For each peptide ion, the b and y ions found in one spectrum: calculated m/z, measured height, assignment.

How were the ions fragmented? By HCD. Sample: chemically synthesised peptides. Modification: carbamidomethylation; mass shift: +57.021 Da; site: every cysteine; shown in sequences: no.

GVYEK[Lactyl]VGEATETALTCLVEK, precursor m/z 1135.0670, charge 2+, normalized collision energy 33
  147.113 ... 434 y1
  157.097 ... 223 b2
  276.155 ... 391 y2
  320.160 ... 838 b3
  375.224 ... 454 y3
  449.203 ... 827 b4
  488.308 ... 376 y4
  632.826 ... 401 y11 2+
  649.319 ... 999 b5
  748.388 ... 518 b6
  805.409 ... 130 b7
  1005.489 ... 92 b9
  1520.748 ... 248 b14
  1521.746 ... 488 y14
  1621.796 ... 534 b15

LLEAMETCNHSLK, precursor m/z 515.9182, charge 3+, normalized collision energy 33
  147.113 ... 462 y1
  227.175 ... 999 b2
  260.197 ... 123 y2
  347.229 ... 331 y3
  356.218 ... 47 b3
  430.208 ... 235 y7 2+
  484.288 ... 193 y4
  494.729 ... 205 y8 2+
  560.250 ... 438 y9 2+
  595.768 ... 319 y10 2+
  598.331 ... 168 y5
  600.263 ... 179 b10 2+
  660.290 ... 174 y11 2+
  716.832 ... 139 y12 2+
  758.361 ... 425 y6
  859.409 ... 972 y7
  988.452 ... 786 y8
  1119.492 ... 424 y9
  1190.529 ... 201 y10

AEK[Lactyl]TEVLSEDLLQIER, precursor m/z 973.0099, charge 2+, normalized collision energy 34
  175.119 ... 383 y1
  201.087 ... 107 b2
  304.162 ... 120 y2
  401.203 ... 419 b3
  417.246 ... 116 y3
  502.251 ... 80 b4
  545.304 ... 152 y4
  631.293 ... 72 b5
  658.388 ... 143 y5
  730.362 ... 37 b6
  771.472 ... 334 y6
  886.499 ... 247 y7
  1015.542 ... 250 y8
  1102.574 ... 999 y9
  1215.658 ... 949 y10
  1314.726 ... 440 y11
  1443.769 ... 354 y12
  1544.817 ... 432 y13
  1744.933 ... 25 y14

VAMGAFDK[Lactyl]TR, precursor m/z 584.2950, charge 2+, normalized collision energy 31
  171.113 ... 462 b2
  175.119 ... 332 y1
  276.167 ... 61 y2
  302.153 ... 21 b3
  359.175 ... 49 b4
  369.693 ... 26 y5 2+
  405.211 ... 32 y6 2+
  430.212 ... 18 b5
  446.715 ... 7 b8 2+
  476.283 ... 200 y3
  497.239 ... 11 b9 2+
  499.242 ... 99 y8 2+
  534.761 ... 9 y9 2+
  591.310 ... 250 y4
  692.307 ... 10 b7
  738.378 ... 519 y5
  809.415 ... 291 y6
  866.437 ... 999 y7
  892.423 ... 3 b8
  997.477 ... 504 y8
  1068.514 ... 220 y9

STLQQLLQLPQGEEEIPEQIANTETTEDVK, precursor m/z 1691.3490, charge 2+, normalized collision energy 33
  430.230 ... 235 b4
  558.288 ... 295 b5
  671.372 ... 659 b6
  784.456 ... 242 b7
  912.515 ... 344 b8
  1025.599 ... 471 b9
  1036.479 ... 268 y9
  1107.516 ... 399 y10
  1574.754 ... 999 y14
  1647.833 ... 540 y29 2+

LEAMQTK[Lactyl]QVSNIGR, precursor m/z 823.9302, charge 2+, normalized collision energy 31
  175.119 ... 898 y1
  232.140 ... 689 y2
  243.134 ... 939 b2
  314.171 ... 999 b3
  345.224 ... 117 y3
  445.212 ... 83 b4
  459.267 ... 360 y4
  537.799 ... 46 y9 2+
  546.299 ... 903 y5
  573.270 ... 64 b5
  601.828 ... 144 y10 2+
  645.368 ... 555 y6
  674.318 ... 55 b6
  773.426 ... 718 y7
  874.434 ... 129 b7
  973.543 ... 567 y8
  1002.492 ... 34 b8
  1074.590 ... 734 y9
  1188.593 ... 35 b10
  1202.649 ... 443 y10
  1333.689 ... 110 y11
  1404.726 ... 195 y12
  1415.720 ... 23 b12

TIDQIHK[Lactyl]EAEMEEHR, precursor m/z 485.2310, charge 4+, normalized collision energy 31
  156.593 ... 95 y2 2+
  175.119 ... 999 y1
  215.139 ... 514 b2
  221.114 ... 175 y3 2+
  285.635 ... 63 y4 2+
  301.133 ... 141 y7 3+
  312.178 ... 614 y2
  330.166 ... 89 b3
  351.155 ... 234 y5 2+
  354.687 ... 9 b6 2+
  413.207 ... 6 b10 3+
  441.220 ... 544 y3
  454.745 ... 112 b7 2+
  458.225 ... 35 b4
  494.233 ... 116 y11 3+
  515.717 ... 44 y8 2+
  554.785 ... 76 b9 2+
  570.263 ... 852 y4
  575.262 ... 149 y13 3+
  612.956 ... 61 y14 3+
  615.775 ... 129 y9 2+
  684.304 ... 340 y10 2+
  701.304 ... 602 y5
  708.367 ... 68 b6
  740.846 ... 113 y11 2+
  830.346 ... 318 y6
  862.389 ... 225 y13 2+
  882.399 ... 104 b14 2+
  901.383 ... 149 y7
  1030.426 ... 88 y8
  1108.563 ... 19 b9
  1230.542 ... 63 y9
  1367.601 ... 12 y10

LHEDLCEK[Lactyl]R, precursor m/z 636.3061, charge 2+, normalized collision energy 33
  175.119 ... 231 y1
  251.150 ... 999 b2
  375.235 ... 219 y2
  380.193 ... 195 b3
  495.220 ... 101 b4
  504.278 ... 46 y3
  608.304 ... 35 b5

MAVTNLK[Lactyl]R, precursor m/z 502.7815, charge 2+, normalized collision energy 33
  175.119 ... 357 y1
  203.085 ... 77 b2
  301.685 ... 26 y4 2+
  302.153 ... 93 b3
  352.208 ... 40 y5 2+
  375.235 ... 66 y2
  403.201 ... 40 b4
  488.319 ... 23 y3
  602.362 ... 548 y4
  703.410 ... 999 y5

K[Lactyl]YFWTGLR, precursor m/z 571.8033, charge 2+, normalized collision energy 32
  175.119 ... 142 y1
  288.203 ... 21 y2
  345.224 ... 112 y3
  349.171 ... 5 b4 2+
  364.187 ... 215 b2
  390.214 ... 5 y6 2+
  428.205 ... 3 b6 2+
  446.272 ... 221 y4
  484.747 ... 1 b7 2+
  511.255 ... 165 b3
  632.352 ... 331 y5
  697.334 ... 14 b4
  779.420 ... 999 y6
  798.382 ... 4 b5
  855.404 ... 4 b6
  942.483 ... 309 y7
  968.488 ... 2 b7

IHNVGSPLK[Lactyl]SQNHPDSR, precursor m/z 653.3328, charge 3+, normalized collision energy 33
  175.119 ... 83 y1
  251.150 ... 999 b2
  262.151 ... 767 y2
  365.193 ... 319 b3
  464.262 ... 105 b4
  470.715 ... 44 y8 2+
  474.231 ... 582 y4
  521.283 ... 50 b5
  570.773 ... 65 y9 2+
  608.315 ... 93 b6
  611.290 ... 185 y5
  627.315 ... 56 y10 2+
  675.842 ... 440 y11 2+
  705.368 ... 67 b7
  725.333 ... 175 y6
  747.868 ... 326 y13 2+
  797.403 ... 166 y14 2+
  818.452 ... 47 b8
  853.391 ... 95 y7
  854.424 ... 285 y15 2+
  940.423 ... 482 y8
  1140.539 ... 175 y9
  1253.623 ... 60 y10
  1350.676 ... 232 y11
  1494.729 ... 111 y13

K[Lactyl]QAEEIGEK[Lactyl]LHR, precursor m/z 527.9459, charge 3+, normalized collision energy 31
  156.593 ... 28 y2 2+
  175.119 ... 535 y1
  213.135 ... 85 y3 2+
  265.134 ... 10 b4 2+
  312.178 ... 465 y2
  313.193 ... 132 y4 2+
  329.182 ... 413 b2
  329.656 ... 22 b5 2+
  377.714 ... 58 y5 2+
  400.219 ... 150 b3
  406.225 ... 301 y6 2+
  425.262 ... 392 y3
  462.767 ... 230 y7 2+
  479.230 ... 10 b8 2+
  529.262 ... 76 b4
  579.288 ... 30 b9 2+
  591.809 ... 65 y9 2+
  625.378 ... 374 y4
  627.328 ... 473 y10 2+
  658.304 ... 299 b5
  691.357 ... 72 y11 2+
  704.359 ... 13 b11 2+
  754.421 ... 225 y5
  771.388 ... 28 b6
  811.442 ... 999 y6
  924.526 ... 130 y7
  957.452 ... 13 b8
  1053.569 ... 162 y8
  1157.568 ... 4 b9
  1182.611 ... 48 y9
  1253.648 ... 12 y10
  1270.652 ... 5 b10

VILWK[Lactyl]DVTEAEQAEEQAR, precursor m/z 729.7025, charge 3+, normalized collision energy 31
  175.119 ... 563 y1
  213.160 ... 667 b2
  246.156 ... 261 y2
  252.132 ... 13 y4 2+
  316.654 ... 9 y5 2+
  326.244 ... 210 b3
  374.215 ... 278 y3
  414.237 ... 172 b6 2+
  463.771 ... 55 b7 2+
  480.723 ... 11 y8 2+
  503.257 ... 609 y4
  512.323 ... 175 b4
  578.816 ... 12 b9 2+
  580.763 ... 29 y10 2+
  631.286 ... 13 y11 2+
  632.300 ... 999 y5
  703.337 ... 917 y6
  827.466 ... 135 b6
  831.396 ... 660 y7
  926.535 ... 141 b7
  960.438 ... 245 y8
  1027.582 ... 162 b8
  1031.475 ... 228 y9
  1156.625 ... 14 b9
  1160.518 ... 53 y10
  1227.662 ... 38 b10
  1261.566 ... 14 y11
  1360.634 ... 21 y12